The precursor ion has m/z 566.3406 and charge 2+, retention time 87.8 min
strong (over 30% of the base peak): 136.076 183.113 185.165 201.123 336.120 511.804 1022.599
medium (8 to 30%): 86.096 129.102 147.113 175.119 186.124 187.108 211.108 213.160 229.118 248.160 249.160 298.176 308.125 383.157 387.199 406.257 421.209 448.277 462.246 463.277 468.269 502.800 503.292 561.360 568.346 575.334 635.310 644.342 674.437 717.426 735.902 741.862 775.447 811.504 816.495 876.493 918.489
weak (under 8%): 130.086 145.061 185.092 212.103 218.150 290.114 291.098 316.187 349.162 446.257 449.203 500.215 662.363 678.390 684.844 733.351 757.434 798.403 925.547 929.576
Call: TTLVSLTQLR (fairly confident)
Modified residues: none; Molecular formula: C49H90N14O16; Monoisotopic mass: 1130.6659 Da; Bond coverage: 4 of 9; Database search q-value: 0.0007; Precursor neutral mass: 1130.667 Da
Ion assignments:
- 717.426: y(6)
- 86.096: immonium L/I
- 816.495: y(7)
- 298.176: b(3)-H2O
- 175.119: y(1)
- 929.576: y(8)
- 316.187: b(3)
- 185.092: b(2)-H2O

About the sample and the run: Conditions of this sample: organism: Saccharomyces cerevisiae. For digestion, trypsin was used. Dissociation method: HCD.